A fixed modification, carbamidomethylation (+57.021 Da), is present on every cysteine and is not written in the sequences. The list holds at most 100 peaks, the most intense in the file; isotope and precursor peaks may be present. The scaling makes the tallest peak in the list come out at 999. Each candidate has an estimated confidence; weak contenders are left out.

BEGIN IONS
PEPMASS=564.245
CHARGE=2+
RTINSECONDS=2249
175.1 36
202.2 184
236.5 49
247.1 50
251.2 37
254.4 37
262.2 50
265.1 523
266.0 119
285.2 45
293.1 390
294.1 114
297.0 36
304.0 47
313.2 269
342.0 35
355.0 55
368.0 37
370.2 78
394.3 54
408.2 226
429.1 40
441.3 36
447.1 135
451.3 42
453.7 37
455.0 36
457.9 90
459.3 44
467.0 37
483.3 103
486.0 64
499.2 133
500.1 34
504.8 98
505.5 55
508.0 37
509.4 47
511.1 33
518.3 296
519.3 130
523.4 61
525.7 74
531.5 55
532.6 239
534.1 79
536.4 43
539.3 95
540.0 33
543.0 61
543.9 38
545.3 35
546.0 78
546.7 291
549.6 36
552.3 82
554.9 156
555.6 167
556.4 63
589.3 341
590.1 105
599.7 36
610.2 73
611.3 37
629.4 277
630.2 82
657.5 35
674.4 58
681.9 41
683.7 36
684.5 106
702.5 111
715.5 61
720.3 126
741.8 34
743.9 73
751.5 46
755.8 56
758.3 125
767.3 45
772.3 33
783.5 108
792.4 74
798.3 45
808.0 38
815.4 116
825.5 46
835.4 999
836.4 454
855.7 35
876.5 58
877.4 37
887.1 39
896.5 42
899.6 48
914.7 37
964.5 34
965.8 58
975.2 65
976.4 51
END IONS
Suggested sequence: YEDMAAFM(ox)K(+6)
Confidence: 99%
Chemical formula: C43[13C]6H72N10O16S2
Monoisotopic mass: 1126.4770 Da
Share of listed intensity explained: 38%
Bonds covered: 4 of 8
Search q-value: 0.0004
Source protein: 14-3-3 protein sigma (Sfn, O70456)
Organism: Mus musculus
Measured neutral mass: 1126.475 Da
Labelled peaks:
mz,ion
518.3,y4
589.3,y5 +A
720.3,y6 +M
835.4,y7 +D
293.1,b2 +YE
408.2,b3 +D
539.3,b4 +M
610.2,b5 +A
265.1,a2
519.3,y4 iso1
590.1,y5 iso1
611.3,b5 iso1
836.4,y7 iso1

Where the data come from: The sample was obtained from Mus musculus. Proteins were cut into peptides with trypsin. Dissociation method: CID. Fragments were measured at unit resolution, so match them within 0.5 m/z.